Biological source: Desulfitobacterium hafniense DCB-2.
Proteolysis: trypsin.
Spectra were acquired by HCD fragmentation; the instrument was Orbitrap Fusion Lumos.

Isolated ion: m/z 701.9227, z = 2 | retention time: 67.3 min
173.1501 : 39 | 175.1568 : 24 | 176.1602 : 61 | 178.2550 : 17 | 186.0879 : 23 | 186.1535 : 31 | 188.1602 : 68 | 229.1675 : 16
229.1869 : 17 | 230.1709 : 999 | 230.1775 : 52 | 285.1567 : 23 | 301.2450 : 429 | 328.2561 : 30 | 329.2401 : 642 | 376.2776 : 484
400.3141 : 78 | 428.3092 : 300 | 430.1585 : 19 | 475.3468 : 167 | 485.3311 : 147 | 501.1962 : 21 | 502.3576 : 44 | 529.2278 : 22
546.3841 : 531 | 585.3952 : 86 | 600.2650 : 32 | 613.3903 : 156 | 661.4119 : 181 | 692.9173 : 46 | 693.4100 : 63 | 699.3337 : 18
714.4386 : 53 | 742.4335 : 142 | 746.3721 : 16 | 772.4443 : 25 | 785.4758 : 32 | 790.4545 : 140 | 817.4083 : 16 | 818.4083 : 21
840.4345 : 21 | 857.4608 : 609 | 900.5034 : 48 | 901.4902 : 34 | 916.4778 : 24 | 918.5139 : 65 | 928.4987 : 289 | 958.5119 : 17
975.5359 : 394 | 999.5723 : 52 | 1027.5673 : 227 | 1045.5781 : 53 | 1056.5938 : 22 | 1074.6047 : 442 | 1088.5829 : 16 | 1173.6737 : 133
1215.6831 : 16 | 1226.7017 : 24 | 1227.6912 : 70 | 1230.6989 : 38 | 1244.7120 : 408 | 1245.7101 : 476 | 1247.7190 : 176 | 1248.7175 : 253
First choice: (+229.16)-VVGQEDAVK(+229.16)
Confidence: 99%
Could also be: none
Elemental formula: C56[13C]8H109N13[15N]2O19 | Precursor mass error: +5.4 ppm | Matched intensity: 75% | Cleavages seen: 8 of 8 | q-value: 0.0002 | Protein: ATPase AAA-2 domain protein (Dhaf_0389, B8G1T3) | Location: 518-526 | Species: Desulfitobacterium hafniense | Measured neutral mass: 1401.831 Da | Order not shown by the fragments: none
Matched peaks:
173.1501 : 39 = unassigned | 175.1568 : 24 = unassigned | 176.1602 : 61 = unassigned | 178.2550 : 17 = unassigned | 186.0879 : 23 = internal-GQ | 186.1535 : 31 = unassigned | 188.1602 : 68 = unassigned | 229.1675 : 16 = unassigned
229.1869 : 17 = unassigned | 230.1709 : 999 = whole tag | 230.1775 : 52 = unassigned | 285.1567 : 23 = internal-VGQ | 301.2450 : 429 = a1 | 328.2561 : 30 = unassigned | 329.2401 : 642 = b1 | 376.2776 : 484 = y1
400.3141 : 78 = a2 | 428.3092 : 300 = b2 | 430.1585 : 19 = internal-GQED | 475.3468 : 167 = y2 | 485.3311 : 147 = b3 | 501.1962 : 21 = unassigned | 502.3576 : 44 = unassigned | 529.2278 : 22 = unassigned
546.3841 : 531 = y3 | 585.3952 : 86 = a4 | 600.2650 : 32 = unassigned | 613.3903 : 156 = b4 | 661.4119 : 181 = y4 | 692.9173 : 46 = precursor-H2O^2 | 693.4100 : 63 = precursor-NH3^2 | 699.3337 : 18 = unassigned
714.4386 : 53 = a5 | 742.4335 : 142 = b5 | 746.3721 : 16 = unassigned | 772.4443 : 25 = y5-H2O | 785.4758 : 32 = unassigned | 790.4545 : 140 = y5 | 817.4083 : 16 = unassigned | 818.4083 : 21 = unassigned
840.4345 : 21 = b6-NH3 | 857.4608 : 609 = b6 | 900.5034 : 48 = y6-H2O | 901.4902 : 34 = y6-NH3 | 916.4778 : 24 = unassigned | 918.5139 : 65 = y6 | 928.4987 : 289 = b7 | 958.5119 : 17 = y7-NH3
975.5359 : 394 = y7 | 999.5723 : 52 = a8 | 1027.5673 : 227 = b8 | 1045.5781 : 53 = unassigned | 1056.5938 : 22 = y8-H2O | 1074.6047 : 442 = y8 | 1088.5829 : 16 = unassigned | 1173.6737 : 133 = unassigned
1215.6831 : 16 = unassigned | 1226.7017 : 24 = unassigned | 1227.6912 : 70 = unassigned | 1230.6989 : 38 = unassigned | 1244.7120 : 408 = unassigned | 1245.7101 : 476 = unassigned | 1247.7190 : 176 = unassigned | 1248.7175 : 253 = unassigned